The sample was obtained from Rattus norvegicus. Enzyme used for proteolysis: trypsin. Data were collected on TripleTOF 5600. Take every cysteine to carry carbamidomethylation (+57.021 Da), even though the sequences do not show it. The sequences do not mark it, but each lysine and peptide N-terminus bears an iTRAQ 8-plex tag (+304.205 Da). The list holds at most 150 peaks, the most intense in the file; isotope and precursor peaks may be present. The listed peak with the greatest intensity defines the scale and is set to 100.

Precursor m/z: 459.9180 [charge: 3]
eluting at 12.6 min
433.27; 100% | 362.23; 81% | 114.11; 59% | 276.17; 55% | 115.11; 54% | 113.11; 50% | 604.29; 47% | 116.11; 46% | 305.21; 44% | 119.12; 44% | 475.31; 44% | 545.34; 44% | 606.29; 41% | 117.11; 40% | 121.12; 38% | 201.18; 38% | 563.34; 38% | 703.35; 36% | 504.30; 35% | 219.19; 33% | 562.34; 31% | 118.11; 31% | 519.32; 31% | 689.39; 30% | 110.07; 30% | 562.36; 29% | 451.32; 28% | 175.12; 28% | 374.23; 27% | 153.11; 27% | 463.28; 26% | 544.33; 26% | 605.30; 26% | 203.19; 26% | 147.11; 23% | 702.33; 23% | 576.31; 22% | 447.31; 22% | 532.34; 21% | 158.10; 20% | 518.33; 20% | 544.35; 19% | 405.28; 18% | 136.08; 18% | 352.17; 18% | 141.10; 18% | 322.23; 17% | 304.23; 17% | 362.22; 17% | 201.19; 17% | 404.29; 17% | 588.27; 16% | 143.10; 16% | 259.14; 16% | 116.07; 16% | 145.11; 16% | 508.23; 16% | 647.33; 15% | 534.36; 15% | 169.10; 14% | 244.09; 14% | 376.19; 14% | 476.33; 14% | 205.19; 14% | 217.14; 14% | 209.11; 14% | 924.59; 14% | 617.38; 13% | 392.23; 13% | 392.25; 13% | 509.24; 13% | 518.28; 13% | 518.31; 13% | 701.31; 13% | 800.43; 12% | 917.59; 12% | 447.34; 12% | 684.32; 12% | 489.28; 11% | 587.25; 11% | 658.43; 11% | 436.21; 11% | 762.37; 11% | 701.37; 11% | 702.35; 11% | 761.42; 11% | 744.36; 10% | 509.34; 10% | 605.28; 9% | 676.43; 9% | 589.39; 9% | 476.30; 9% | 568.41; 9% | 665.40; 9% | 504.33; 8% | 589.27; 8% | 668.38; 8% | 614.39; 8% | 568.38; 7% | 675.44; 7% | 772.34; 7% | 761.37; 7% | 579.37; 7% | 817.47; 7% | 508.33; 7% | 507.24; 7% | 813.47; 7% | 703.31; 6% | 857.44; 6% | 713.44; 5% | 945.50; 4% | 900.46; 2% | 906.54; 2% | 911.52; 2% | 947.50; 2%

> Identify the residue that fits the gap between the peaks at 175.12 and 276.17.
The observed gap, 101.05, agrees with the residue mass of threonine (T), 101.05.

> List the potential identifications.
QALNEIETR [0.99]

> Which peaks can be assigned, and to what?
175.12 is y1, 276.17 is y2, 518.28 is y4, 647.33 is y5, 761.37 is y6, 945.50 is y8, 433.27 is b1, 504.30 is b2, 617.38 is b3, 158.10 is y1-NH3, 259.14 is y2-NH3, 744.36 is y6-NH3, 857.44 is y7-NH3, 405.28 is a1, 476.30 is a2, 589.39 is a3, 305.21 is intact tag, 113.11 is tag reporter, 114.11 is tag reporter, 115.11 is tag reporter, 116.11 is tag reporter, 117.11 is tag reporter, 118.11 is tag reporter, 119.12 is tag reporter, 121.12 is tag reporter